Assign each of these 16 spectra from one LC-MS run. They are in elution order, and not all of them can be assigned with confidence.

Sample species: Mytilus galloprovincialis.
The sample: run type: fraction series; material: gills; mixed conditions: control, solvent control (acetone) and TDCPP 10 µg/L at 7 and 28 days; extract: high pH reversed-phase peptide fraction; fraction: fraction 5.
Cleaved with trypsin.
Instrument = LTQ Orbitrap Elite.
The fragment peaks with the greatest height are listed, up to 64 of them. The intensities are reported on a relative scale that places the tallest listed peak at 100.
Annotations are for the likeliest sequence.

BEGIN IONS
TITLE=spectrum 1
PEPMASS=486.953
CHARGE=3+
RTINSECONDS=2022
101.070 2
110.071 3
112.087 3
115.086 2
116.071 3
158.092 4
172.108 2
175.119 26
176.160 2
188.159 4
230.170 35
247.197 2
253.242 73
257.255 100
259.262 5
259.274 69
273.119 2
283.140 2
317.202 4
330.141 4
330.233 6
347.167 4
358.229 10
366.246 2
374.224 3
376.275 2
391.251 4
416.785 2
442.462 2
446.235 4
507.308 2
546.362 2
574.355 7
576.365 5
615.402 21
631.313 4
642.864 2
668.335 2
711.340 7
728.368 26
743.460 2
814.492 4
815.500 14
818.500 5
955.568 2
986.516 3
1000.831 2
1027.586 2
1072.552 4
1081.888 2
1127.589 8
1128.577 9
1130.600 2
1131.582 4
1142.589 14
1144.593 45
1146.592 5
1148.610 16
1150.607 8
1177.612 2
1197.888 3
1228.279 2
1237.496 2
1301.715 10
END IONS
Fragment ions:
230.17 → tag ion
175.12 → y1
728.37 → y7
711.34 → y7-17
631.31 → y6
347.17 → y3
158.09 → y1-17
446.24 → y4
330.14 → y3-17
317.20 → b1
112.09 → imm R-17
374.22 → b2
507.31 → b6(2+)
642.86 → b9(2+)
366.25 → b3(2+)
273.12 → y2-17
101.07 → imm Q
Matches:
1) [TMT6plex]-SGK[TMT6plex]PGQVGDR [0.90]

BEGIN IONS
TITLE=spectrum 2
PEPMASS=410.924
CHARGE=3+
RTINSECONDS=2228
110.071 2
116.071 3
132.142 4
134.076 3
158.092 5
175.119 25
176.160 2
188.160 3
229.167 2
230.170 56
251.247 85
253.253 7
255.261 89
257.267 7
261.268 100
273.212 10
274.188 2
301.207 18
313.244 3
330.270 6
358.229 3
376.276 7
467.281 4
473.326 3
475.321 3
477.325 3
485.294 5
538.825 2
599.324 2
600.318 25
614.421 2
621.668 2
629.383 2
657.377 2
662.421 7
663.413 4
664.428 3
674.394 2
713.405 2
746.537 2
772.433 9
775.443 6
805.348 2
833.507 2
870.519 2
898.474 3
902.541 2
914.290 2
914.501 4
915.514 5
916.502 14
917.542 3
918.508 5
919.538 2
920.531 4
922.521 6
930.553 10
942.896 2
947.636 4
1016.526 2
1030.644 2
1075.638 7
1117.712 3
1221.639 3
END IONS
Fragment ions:
230.17 → tag ion
175.12 → y1
600.32 → b4
301.21 → b1
273.21 → a1
930.55 → y6
158.09 → y1-17
485.29 → b3
467.28 → b3-18
614.42 → y3-17
274.19 → y2
833.51 → y5
Matches:
1) [TMT6plex]-APSDK[TMT6plex]VR [0.98]

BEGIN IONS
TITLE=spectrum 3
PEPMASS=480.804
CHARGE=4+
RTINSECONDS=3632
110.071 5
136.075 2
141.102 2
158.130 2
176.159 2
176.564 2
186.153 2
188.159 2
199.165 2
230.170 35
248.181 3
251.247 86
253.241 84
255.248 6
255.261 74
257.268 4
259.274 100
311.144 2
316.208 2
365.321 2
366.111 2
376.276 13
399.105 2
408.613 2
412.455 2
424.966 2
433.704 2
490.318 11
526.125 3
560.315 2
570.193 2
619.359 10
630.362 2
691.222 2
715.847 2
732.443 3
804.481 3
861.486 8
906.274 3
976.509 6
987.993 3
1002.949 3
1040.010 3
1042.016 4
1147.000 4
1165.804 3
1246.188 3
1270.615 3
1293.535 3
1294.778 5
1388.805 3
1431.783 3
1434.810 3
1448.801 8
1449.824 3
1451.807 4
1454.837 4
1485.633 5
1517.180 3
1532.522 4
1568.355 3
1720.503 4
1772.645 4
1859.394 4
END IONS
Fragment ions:
230.17 → tag ion
376.28 → y1
490.32 → y2
619.36 → y3
861.49 → y5
976.51 → y6
732.44 → y4
Matches:
1) [TMT6plex]-K[TMT6plex]K[TMT6plex]DELENK[TMT6plex] [0.90]

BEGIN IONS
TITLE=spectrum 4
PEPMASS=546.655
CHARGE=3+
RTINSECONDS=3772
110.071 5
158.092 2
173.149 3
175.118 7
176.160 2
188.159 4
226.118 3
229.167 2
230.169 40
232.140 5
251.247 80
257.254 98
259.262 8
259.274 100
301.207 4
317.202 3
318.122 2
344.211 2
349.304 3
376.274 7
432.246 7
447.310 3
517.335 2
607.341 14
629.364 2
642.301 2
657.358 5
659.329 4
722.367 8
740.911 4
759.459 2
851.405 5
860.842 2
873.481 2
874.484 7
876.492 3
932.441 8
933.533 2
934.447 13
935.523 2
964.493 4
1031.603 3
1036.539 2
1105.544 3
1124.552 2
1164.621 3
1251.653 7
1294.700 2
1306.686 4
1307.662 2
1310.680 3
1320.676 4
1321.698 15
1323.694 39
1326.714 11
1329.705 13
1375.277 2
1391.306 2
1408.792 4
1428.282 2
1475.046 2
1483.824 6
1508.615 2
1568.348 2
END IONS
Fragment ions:
230.17 → tag ion
607.34 → y3
722.37 → y4
376.27 → y1
851.41 → y5
964.49 → y6
317.20 → b1
447.31 → y2
1031.60 → b5
Matches:
1) [TMT6plex]-SK[TMT6plex]LEDC[Carbamidomethyl]AK[TMT6plex] [0.90]

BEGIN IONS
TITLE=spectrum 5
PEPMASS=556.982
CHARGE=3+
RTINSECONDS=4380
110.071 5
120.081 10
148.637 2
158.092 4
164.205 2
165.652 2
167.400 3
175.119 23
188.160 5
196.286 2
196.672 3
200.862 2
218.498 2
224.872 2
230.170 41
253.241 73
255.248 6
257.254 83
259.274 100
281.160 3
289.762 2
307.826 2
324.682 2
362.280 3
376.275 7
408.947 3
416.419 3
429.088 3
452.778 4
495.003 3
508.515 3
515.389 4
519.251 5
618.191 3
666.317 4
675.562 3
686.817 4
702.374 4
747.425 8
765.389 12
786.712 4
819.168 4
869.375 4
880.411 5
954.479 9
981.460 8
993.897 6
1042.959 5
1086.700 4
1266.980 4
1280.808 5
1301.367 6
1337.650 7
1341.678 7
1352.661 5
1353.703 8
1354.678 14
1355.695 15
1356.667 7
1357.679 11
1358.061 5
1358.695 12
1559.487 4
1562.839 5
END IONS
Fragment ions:
230.17 → tag ion
175.12 → y1
765.39 → y6
120.08 → imm F
981.46 → y8
519.25 → y4
880.41 → y7
158.09 → y1-17
452.78 → b4(2+)
666.32 → y5
Matches:
1) [TMT6plex]-TK[TMT6plex]TDVFTNER [0.90]

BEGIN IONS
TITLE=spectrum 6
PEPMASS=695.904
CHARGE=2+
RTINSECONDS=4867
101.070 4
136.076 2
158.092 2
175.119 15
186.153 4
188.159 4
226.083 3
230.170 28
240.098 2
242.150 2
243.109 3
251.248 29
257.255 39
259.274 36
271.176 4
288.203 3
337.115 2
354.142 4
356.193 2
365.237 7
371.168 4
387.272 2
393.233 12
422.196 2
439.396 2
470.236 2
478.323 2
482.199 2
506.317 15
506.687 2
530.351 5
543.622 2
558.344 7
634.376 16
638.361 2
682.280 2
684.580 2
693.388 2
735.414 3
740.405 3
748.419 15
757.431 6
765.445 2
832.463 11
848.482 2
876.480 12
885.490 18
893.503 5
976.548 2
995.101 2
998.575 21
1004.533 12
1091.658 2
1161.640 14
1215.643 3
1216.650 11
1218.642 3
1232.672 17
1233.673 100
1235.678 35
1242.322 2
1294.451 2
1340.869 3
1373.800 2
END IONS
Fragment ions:
230.17 → tag ion
998.58 → y8
885.49 → y7
634.38 → b3
506.32 → b2
748.42 → b4
175.12 → y1
876.48 → b5
1004.53 → b6
393.23 → b1
365.24 → a1
757.43 → y6
371.17 → internal-QNQ
271.18 → y2-17
101.07 → imm Q
740.41 → y6-17
288.20 → y2
356.19 → internal-IQN
136.08 → imm Y
478.32 → a2
158.09 → y1-17
387.27 → y3
470.24 → internal-NQQV
848.48 → a5
Matches:
1) [TMT6plex]-YIQNQQVIR [0.99]

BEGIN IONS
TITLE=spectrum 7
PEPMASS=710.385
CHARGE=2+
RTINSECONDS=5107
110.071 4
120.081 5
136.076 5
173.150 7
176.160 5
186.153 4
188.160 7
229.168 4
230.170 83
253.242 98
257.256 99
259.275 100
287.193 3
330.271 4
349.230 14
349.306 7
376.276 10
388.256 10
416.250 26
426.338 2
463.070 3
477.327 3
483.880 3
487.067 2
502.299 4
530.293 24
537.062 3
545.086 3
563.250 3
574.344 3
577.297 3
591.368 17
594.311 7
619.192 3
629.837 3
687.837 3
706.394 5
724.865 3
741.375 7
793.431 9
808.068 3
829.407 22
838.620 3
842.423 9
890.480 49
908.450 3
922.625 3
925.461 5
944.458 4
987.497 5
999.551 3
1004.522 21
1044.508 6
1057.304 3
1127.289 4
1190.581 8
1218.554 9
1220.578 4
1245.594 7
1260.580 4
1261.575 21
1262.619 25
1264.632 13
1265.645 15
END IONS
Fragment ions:
230.17 → tag ion
890.48 → y6
416.25 → b1
530.29 → b2
829.41 → b5
1004.52 → y7
591.37 → y3
388.26 → a1
376.28 → y1
793.43 → y5
987.50 → y7-17
706.39 → y4
502.30 → a2
574.34 → y3-17
477.33 → y2
Matches:
1) [TMT6plex]-WNPSDNTK[TMT6plex] [0.99]

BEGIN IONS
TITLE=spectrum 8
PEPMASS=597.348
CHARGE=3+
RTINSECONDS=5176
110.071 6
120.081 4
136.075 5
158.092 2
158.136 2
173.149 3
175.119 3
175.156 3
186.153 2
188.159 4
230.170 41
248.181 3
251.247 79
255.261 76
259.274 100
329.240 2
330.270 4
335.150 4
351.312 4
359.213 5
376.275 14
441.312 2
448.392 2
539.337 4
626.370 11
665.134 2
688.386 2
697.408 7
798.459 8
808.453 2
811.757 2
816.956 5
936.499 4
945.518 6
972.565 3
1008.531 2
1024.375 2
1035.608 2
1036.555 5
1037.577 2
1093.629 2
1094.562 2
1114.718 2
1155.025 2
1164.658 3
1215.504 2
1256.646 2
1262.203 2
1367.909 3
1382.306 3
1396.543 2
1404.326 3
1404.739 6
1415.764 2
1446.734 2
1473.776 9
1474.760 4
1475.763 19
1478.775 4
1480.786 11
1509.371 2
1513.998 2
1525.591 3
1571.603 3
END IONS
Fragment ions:
230.17 → tag ion
376.28 → y1
626.37 → y3
798.46 → y5
697.41 → y4
945.52 → y6
359.21 → b1
136.08 → imm Y
539.34 → y2
120.08 → imm F
1164.66 → b6
1093.63 → b5
Matches:
1) [TMT6plex]-EK[TMT6plex]EFTASYK[TMT6plex] [0.90]

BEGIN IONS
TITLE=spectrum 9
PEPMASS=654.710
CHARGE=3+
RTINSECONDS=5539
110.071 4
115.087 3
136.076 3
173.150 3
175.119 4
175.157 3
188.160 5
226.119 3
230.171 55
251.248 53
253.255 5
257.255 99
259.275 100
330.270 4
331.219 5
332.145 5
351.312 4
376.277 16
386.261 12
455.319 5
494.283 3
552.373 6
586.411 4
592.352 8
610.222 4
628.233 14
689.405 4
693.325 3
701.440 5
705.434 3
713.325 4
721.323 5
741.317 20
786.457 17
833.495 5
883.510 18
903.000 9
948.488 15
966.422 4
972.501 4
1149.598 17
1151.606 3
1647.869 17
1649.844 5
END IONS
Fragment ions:
230.17 → tag ion
376.28 → y1
592.35 → y3
331.22 → b1
833.50 → y5
494.28 → b2
705.43 → y4
136.08 → imm Y
Matches:
1) [TMT6plex]-TYYK[TMT6plex]DQITDK[TMT6plex] [0.90]

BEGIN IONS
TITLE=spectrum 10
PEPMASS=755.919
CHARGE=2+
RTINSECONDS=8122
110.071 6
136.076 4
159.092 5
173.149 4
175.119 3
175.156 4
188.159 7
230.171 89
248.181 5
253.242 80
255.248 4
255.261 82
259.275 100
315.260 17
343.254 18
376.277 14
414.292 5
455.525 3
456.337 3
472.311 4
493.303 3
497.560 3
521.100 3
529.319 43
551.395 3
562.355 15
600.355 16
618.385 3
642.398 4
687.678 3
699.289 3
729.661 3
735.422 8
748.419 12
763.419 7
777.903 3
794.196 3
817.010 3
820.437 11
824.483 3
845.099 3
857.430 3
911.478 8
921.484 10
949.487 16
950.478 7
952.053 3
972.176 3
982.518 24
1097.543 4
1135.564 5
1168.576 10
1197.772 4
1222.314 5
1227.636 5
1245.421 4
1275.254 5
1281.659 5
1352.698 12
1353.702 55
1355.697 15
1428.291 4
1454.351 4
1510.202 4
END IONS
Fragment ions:
230.17 → tag ion
529.32 → b3
982.52 → y6
343.25 → b1
315.26 → a1
949.49 → b7
600.36 → b4
562.36 → y2
376.28 → y1
748.42 → y4
820.44 → b6
921.48 → a7
1168.58 → y8
735.42 → a5
911.48 → y5
763.42 → b5
159.09 → imm W
414.29 → b2
1135.56 → b8
136.08 → imm Y
1097.54 → y7
Matches:
1) [TMT6plex]-LADAYGEWK[TMT6plex] [0.99]

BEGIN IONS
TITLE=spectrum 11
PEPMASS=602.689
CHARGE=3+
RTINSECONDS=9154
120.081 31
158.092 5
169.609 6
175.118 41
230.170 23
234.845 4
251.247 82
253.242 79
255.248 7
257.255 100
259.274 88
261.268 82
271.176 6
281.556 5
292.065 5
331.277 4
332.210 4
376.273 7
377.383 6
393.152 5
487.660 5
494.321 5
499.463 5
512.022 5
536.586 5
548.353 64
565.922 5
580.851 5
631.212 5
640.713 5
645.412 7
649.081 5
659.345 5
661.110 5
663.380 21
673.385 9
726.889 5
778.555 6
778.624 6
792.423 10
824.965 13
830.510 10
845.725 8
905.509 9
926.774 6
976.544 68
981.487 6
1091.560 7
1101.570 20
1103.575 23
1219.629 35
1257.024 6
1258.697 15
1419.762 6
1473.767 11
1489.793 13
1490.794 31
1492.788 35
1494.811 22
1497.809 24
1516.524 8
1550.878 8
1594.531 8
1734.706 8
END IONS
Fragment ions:
976.54 → y8
548.35 → y4
175.12 → y1
1219.63 → y11
120.08 → imm F
230.17 → tag ion
663.38 → y5
1258.70 → b8
792.42 → y6
830.51 → b4
905.51 → y7
1091.56 → y9
271.18 → y2-17
158.09 → y1-17
Matches:
1) [TMT6plex]-K[TMT6plex]GADALEDFLIR [0.99]

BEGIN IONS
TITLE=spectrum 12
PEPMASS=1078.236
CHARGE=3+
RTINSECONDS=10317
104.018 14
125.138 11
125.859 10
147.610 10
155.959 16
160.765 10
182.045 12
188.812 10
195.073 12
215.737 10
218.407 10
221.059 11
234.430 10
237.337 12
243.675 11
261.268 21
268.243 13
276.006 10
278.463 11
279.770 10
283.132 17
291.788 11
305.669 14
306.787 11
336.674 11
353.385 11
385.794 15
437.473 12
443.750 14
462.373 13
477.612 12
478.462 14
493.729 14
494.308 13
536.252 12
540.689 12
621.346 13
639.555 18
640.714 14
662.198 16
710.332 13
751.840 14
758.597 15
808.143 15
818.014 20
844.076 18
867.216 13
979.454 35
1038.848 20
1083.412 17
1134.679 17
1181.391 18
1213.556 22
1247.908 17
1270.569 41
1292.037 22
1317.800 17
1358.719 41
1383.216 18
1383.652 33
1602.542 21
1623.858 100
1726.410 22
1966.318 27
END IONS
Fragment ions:
1623.86 → y13
1270.57 → b9
1358.72 → y10
979.45 → b6
1383.65 → b10
1213.56 → b8
621.35 → b3
Matches:
1) [TMT6plex]-YVENEDYAGIIIPPAPPK[TMT6plex]PDFDASR [0.90]

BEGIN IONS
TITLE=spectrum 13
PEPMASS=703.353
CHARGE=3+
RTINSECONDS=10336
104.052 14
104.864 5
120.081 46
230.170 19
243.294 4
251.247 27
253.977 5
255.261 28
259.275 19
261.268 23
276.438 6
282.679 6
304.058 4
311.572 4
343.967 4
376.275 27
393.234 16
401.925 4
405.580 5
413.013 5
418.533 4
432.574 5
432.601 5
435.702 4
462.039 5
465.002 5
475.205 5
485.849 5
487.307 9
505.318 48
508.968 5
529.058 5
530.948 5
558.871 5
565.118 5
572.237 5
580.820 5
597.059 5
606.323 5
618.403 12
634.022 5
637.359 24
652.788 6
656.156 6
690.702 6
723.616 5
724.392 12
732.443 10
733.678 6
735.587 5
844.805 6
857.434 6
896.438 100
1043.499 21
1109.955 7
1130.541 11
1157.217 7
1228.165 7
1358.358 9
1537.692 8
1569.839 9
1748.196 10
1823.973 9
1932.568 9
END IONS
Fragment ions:
896.44 → b6
505.32 → y2
120.08 → imm F
376.28 → y1
637.36 → b3
1043.50 → b7
230.17 → tag ion
393.23 → b1
104.05 → imm M
618.40 → y3
724.39 → b4
1130.54 → b8
732.44 → y4
487.31 → y2-18
Matches:
1) [TMT6plex]-YIMSGDFSMDNLEK[TMT6plex] [0.99]

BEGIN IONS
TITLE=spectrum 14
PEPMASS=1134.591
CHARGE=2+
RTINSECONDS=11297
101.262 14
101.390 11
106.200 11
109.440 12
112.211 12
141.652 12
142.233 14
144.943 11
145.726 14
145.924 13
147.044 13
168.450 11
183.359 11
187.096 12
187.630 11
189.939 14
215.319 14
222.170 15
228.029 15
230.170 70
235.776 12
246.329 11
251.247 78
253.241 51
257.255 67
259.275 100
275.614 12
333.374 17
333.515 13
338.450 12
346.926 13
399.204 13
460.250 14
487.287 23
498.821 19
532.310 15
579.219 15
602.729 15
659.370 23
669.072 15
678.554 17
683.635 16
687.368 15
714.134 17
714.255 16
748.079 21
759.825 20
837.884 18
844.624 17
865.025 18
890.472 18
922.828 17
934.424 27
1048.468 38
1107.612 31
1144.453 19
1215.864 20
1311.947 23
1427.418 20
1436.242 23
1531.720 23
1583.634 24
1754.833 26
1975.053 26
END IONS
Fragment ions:
230.17 → tag ion
1048.47 → b7
1107.61 → y7
934.42 → b6
487.29 → b2
659.37 → y9-17(2+)
687.37 → b4
Matches:
1) [TMT6plex]-WAEASC[Carbamidomethyl]NIINEDLFK[TMT6plex] [0.90]

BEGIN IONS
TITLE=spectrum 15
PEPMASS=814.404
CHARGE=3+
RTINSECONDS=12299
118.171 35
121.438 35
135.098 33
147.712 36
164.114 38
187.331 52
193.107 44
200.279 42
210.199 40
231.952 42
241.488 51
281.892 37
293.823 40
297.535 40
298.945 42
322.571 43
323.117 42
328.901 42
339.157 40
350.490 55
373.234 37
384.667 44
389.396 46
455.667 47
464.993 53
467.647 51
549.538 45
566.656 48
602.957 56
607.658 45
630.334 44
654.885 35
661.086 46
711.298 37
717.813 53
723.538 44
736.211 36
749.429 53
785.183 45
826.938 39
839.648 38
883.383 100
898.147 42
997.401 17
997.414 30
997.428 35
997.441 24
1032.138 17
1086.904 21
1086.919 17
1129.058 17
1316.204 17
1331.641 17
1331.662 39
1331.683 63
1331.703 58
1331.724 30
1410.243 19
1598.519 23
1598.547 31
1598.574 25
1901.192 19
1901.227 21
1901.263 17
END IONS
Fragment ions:
883.38 → b6
1331.70 → y11
749.43 → y6
997.43 → b7
Matches:
1) [TMT6plex]-C[Carbamidomethyl]GYSADNIPQLEDISNFLR [0.60]
2) other [0.40]

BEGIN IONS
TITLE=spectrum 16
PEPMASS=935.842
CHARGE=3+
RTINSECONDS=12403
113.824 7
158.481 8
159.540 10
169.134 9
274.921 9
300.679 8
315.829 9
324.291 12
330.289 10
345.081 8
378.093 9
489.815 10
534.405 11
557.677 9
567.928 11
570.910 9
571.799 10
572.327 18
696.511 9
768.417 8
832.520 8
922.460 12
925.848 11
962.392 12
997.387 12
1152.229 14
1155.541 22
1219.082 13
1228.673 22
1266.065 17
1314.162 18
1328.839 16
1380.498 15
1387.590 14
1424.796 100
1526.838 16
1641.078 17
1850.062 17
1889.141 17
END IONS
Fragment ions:
1424.80 → y13
1155.54 → b8
1228.67 → y11
572.33 → b3
Matches:
1) [TMT6plex]-LDNPDQENLIPVPVVGFNALQQR [0.60]
2) other [0.40]